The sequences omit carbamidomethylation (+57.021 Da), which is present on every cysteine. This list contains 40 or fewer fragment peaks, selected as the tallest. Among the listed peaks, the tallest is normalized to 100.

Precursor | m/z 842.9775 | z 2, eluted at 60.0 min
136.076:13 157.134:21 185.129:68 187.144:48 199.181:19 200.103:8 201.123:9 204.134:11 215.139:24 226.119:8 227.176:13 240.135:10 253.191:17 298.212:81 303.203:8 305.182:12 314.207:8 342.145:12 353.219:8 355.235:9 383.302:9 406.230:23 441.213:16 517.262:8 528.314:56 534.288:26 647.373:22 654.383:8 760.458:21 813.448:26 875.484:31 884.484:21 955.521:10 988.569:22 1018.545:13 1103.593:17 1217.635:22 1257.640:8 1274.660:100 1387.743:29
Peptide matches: {"LALLGNDLDLLQTTGK": "99%"}
Elemental formula: C74H129N19O25
Precursor mass error: -0.2 ppm
Explained intensity: 63%
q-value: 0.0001
From protein: Cation or drug efflux system protein (slr0454, P74693)
Organism: Synechocystis sp.
Order not shown by the fragments: L1-A2, G15-K16
Matched peaks: 204.134 y(2), 305.182 y(3), 406.230 y(4), 534.288 y(5), 647.373 y(6), 760.458 y(7), 875.484 y(8), 988.569 y(9), 1103.593 y(10), 1217.635 y(11), 1274.660 y(12), 1387.743 y(13), 185.129 b(2), 298.212 b(3), 517.262 y(5)-NH3, 1257.640 y(12)-NH3, 157.134 a(2), 199.181 int. LL-CO, 227.176 int. LL, 355.235 int. LLQ

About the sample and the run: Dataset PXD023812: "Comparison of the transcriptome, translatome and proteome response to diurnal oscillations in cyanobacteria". Organism: Synechocystis sp. PCC 6803 substr. GT-I. Experimental condition: strain: PCC 6803 substrain GT-I; material: cells; medium: BG-11; setting: turbidostat photobioreactor, artificial day-night light regime, 7% CO2. Proteolysis was carried out with trypsin. Spectra from Q Exactive HF, fragmentation method HCD.